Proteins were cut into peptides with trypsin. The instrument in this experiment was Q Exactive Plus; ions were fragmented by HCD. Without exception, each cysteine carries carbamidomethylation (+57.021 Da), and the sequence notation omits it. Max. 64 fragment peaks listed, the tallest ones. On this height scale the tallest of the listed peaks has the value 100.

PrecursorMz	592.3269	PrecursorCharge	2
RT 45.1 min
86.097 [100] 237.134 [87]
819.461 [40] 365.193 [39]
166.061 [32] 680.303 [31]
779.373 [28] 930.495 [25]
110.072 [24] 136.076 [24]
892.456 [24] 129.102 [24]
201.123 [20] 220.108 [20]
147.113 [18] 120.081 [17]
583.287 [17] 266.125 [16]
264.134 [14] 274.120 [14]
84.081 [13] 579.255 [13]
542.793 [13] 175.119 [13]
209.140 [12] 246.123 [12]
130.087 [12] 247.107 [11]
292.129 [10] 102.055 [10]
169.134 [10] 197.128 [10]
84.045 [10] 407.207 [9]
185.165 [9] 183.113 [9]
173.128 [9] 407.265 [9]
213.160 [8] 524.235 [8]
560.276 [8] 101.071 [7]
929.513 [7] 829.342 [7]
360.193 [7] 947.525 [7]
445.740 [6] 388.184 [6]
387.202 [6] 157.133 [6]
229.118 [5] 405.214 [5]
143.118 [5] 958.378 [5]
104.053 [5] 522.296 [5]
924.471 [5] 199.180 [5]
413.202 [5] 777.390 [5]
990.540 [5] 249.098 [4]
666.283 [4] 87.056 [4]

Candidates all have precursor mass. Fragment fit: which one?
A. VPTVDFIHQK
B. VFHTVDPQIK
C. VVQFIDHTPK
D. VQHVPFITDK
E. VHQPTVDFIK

Pick E, VHQPTVDFIK.

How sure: 0.99
Fragment assignments:
* 86.097 = L/I immonium
* 237.134 = b2
* 819.461 = y7
* 365.193 = b3
* 930.495 = y8-17
* 110.072 = H immonium
* 129.102 = y1-18
* 201.123 = internal TV
* 147.113 = y1
* 120.081 = F immonium
* 266.125 = internal HQ
* 84.081 = K-17 immonium
* 542.793 = y9(2+)
* 209.140 = a2
* 130.087 = y1-17
* 84.045 = Q-17 immonium
* 183.113 = internal TV-18
* 173.128 = internal TV-28
* 407.265 = y3
* 560.276 = internal PTVDF
* 101.071 = Q immonium
* 929.513 = y8-18
* 947.525 = y8
* 522.296 = y4
* 413.202 = internal PTVD
* 777.390 = b7